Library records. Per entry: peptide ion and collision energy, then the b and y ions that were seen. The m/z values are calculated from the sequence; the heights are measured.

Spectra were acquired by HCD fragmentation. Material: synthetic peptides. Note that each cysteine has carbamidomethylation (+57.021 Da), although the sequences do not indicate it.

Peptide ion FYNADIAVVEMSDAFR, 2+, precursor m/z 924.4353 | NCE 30
1124.541,100.0 (y10)
954.435,70.7 (y8)
1053.503,52.9 (y9)
855.367,44.0 (y7)
1237.625,26.3 (y11)
1352.651,25.3 (y12)
425.182,18.1 (b3)
1423.689,16.5 (y13)
726.324,15.7 (y6)
393.224,14.9 (y3)
311.139,14.6 (b2)
1537.732,13.2 (y14)
595.283,12.6 (y5)
724.330,11.0 (b6)
894.436,9.4 (b8)
175.119,8.4 (y1)
496.219,7.3 (b4)
795.367,4.4 (b7)
508.251,3.7 (y4)

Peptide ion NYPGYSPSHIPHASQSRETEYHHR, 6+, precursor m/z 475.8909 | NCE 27
578.940,100.0 (y14^3)
750.851,35.6 (y12^2)
546.589,30.8 (y13^3)
723.683,16.3 (y18^3)
867.906,15.5 (y14^2)
715.332,15.3 (y11^2)
278.114,13.9 (b2)
175.119,13.8 (y1)
500.903,11.9 (y12^3)
691.332,10.4 (y17^3)
449.237,10.1 (y3)
662.321,9.8 (y16^3)
312.178,9.7 (y2)
306.654,8.2 (y4^2)
819.380,8.0 (y13^2)
752.693,7.2 (y19^3)
477.224,5.4 (y11^3)

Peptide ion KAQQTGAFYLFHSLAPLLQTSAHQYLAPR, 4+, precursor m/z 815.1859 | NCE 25
797.939,100.0 (y14^2)
832.431,89.0 (b8)
832.433,89.0 (b15^2)
833.457,69.0 (y15^2)
933.515,58.7 (y17^2)
668.366,45.2 (y18^3)
889.999,40.4 (y16^2)
740.373,40.3 (b13^2)
1002.045,36.9 (y18^2)
110.071,32.8 (imm H)
696.857,32.3 (b12^2)
937.502,30.3 (b17^2)
884.474,30.0 (y7)
747.415,28.2 (y6)
809.438,27.7 (y21^3)
1255.647,25.8 (b11)
995.495,22.8 (b9)
619.356,22.7 (y5)
442.741,22.5 (y7^2)
272.172,21.7 (y2)
1108.579,20.3 (b10)
1108.597,20.3 (b20^2)
343.209,19.9 (y3)
717.388,19.2 (y19^3)
796.915,18.1 (b14^2)
1143.591,18.0 (y10)
1042.543,17.3 (y9)
994.044,17.1 (b18^2)
200.139,16.6 (b2)
972.512,16.3 (b26^3)
955.511,14.0 (y8)
1075.579,13.6 (y19^2)
901.146,12.9 (y24^3)
1043.880,12.5 (y28^3)
837.776,10.6 (b23^3)
749.412,10.5 (y13^2)
521.775,10.4 (y9^2)
636.328,9.8 (y11^2)
977.515,9.6 (y26^3)
934.817,9.5 (b25^3)
934.829,9.5 (y25^3)
1271.649,9.5 (y11)
628.327,9.4 (b11^2)
498.251,9.4 (b9^2)
692.870,9.0 (y12^2)
768.411,8.9 (b21^3)
880.462,8.8 (b24^3)
572.299,8.3 (y10^2)
456.293,8.2 (y4)
739.400,7.7 (b20^3)
685.363,7.4 (b7)
175.119,7.1 (y1)
858.460,6.8 (y22^3)
1028.542,6.4 (b28^3)
328.198,6.2 (b3)
555.291,5.7 (b15^3)
755.083,5.7 (y20^3)
554.793,5.6 (b10^2)
1058.073,5.1 (b19^2)
1020.201,4.8 (y27^3)
1132.121,4.4 (y20^2)
1187.631,4.4 (b22^2)
614.326,4.3 (b6)
478.259,4.1 (y8^2)
663.031,3.5 (b18^3)

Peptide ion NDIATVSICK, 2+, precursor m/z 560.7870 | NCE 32
230.077,100.0 (b2)
778.413,82.0 (y7)
343.161,55.3 (b3)
307.143,52.7 (y2)
707.376,40.3 (y6)
507.260,36.2 (y4)
891.497,21.3 (y8)
606.328,19.2 (y5)
420.228,13.1 (y3)
147.113,5.5 (y1)
414.198,4.8 (b4)
1006.524,2.8 (y9)
515.246,1.5 (b5)
354.191,0.3 (y6^2)
701.346,0.2 (b7)
446.252,0.2 (y8^2)
389.710,0.1 (y7^2)
303.668,0.1 (y5^2)

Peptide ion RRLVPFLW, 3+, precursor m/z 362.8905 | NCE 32
385.245,100.0 (b6^2)
311.711,84.1 (b5^2)
263.185,54.6 (b4^2)
205.097,42.3 (y1)
769.483,32.1 (b6)
622.415,12.8 (b5)
525.362,12.7 (b4)
157.108,10.8 (b2^2)
441.787,10.7 (b7^2)
213.650,8.1 (b3^2)
318.181,4.3 (y2)
313.210,4.3 (b2)

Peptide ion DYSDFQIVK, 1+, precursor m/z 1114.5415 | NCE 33
481.157,100.0 (b4)
628.225,98.6 (b5)
756.284,78.9 (b6)
279.098,67.1 (b2)
634.392,43.1 (y5)
359.265,41.1 (y3)
869.368,39.3 (b7)
366.130,38.4 (b3)
487.324,31.6 (y4)
246.181,27.1 (y2)
147.113,22.2 (y1)
836.451,12.2 (y7)
999.515,10.0 (y8)
749.419,6.8 (y6)
968.436,5.4 (b8)

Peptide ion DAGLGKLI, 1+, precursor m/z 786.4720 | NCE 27
655.377,100.0 (b7)
542.293,28.9 (b6)
244.093,27.8 (b3)
414.198,26.7 (b5)
357.177,24.2 (b4)
430.302,22.6 (y4)
373.281,15.7 (y3)
671.445,13.8 (y7)
600.408,10.9 (y6)
543.386,4.0 (y5)
245.186,2.3 (y2)
187.071,1.4 (b2)

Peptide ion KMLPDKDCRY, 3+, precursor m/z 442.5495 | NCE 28
477.211,100.0 (y7^2)
533.753,49.9 (y8^2)
599.273,45.6 (y9^2)
613.240,32.8 (y4)
953.415,27.7 (y7)
498.213,24.4 (y3)
371.171,12.0 (y5^2)
856.362,9.5 (y6)
741.335,9.4 (y5)
373.227,6.8 (b3)
585.307,5.5 (b5)
428.685,4.0 (y6^2)
182.081,3.8 (y1)
414.718,3.2 (b7^2)
307.124,3.0 (y4^2)
260.143,1.9 (b2)
470.280,1.4 (b4)

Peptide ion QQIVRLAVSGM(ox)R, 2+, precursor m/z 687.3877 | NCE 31
175.119,100.0 (y1)
257.124,41.8 (b2)
625.378,38.5 (b5)
908.568,32.5 (b8)
749.397,21.6 (y7)
370.208,21.4 (b3)
636.313,19.5 (y6)
466.208,17.5 (y4)
1052.621,16.4 (b10)
809.499,15.3 (b7)
565.276,15.1 (y5)
1199.656,13.8 (b11)
995.600,12.7 (b9)

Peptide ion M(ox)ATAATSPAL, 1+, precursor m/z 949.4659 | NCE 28
300.192,100.0 (y3)
462.202,83.4 (b5)
650.281,51.6 (b7)
387.224,47.0 (y4)
563.249,42.2 (b6)
391.165,40.6 (b4)
219.080,35.3 (b2)
320.127,26.1 (b3)
559.309,13.6 (y6)
818.371,10.7 (b9)
488.271,10.3 (y5)
630.346,9.8 (y7)
731.393,6.3 (y8)
203.139,3.9 (y2)
747.334,2.4 (b8)

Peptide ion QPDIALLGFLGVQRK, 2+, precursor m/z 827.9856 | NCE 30
904.536,100.0 (y8)
1017.620,58.2 (y9)
1130.704,36.0 (y10)
1201.742,30.0 (y11)
754.933,27.6 (b14^2)
587.362,22.3 (y5)
700.446,18.4 (y6)
847.515,17.8 (y7)
657.916,9.9 (y12^2)
431.272,8.8 (y3)
638.351,8.7 (b6)
763.956,8.1 (y14^2)
715.430,8.1 (y13^2)
601.374,7.1 (y11^2)
1429.853,6.9 (y13)
565.856,6.7 (y10^2)
525.267,6.1 (b5)
1314.826,4.5 (y12)
530.341,3.9 (y4)
751.435,3.9 (b7)
303.214,3.3 (y2)
509.314,2.5 (y9^2)
147.113,2.1 (y1)
454.230,1.8 (b4)
341.146,1.8 (b3)
452.772,1.2 (y8^2)

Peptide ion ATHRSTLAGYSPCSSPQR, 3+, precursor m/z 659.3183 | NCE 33
831.378,100.0 (y7)
416.193,57.9 (y7^2)
895.474,36.9 (b9)
448.241,32.4 (b9^2)
734.325,27.0 (y6)
574.294,26.7 (y5)
918.410,20.7 (y8)
1145.570,14.7 (b11)
419.730,14.6 (b8^2)
1058.538,13.7 (b10)
573.289,13.3 (b11^2)
529.773,13.2 (b10^2)
384.212,12.8 (b7^2)
459.709,11.7 (y8^2)
838.453,9.2 (b8)
767.416,9.0 (b7)
400.230,8.9 (y3)
487.262,8.4 (y4)
175.119,7.0 (y1)
1138.495,6.6 (y10)
654.332,5.9 (b6)
1081.473,5.8 (y9)
327.670,5.4 (b6^2)
902.431,3.5 (y16^2)
833.902,2.8 (y15^2)
367.666,2.7 (y6^2)

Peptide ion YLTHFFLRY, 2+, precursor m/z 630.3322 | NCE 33
745.403,100.0 (y5)
441.735,57.1 (y6^2)
983.510,55.4 (y7)
598.335,42.2 (y4)
882.462,41.4 (y6)
492.259,37.4 (y7^2)
548.801,23.8 (y8^2)
277.155,21.3 (b2)
539.795,10.2 (b8^2)
451.266,7.9 (y3)
338.182,6.3 (y2)
1096.594,4.9 (y8)
182.081,4.8 (y1)
515.261,4.7 (b4)
378.202,3.7 (b3)
662.330,3.6 (b5)
809.398,1.3 (b6)
922.482,0.9 (b7)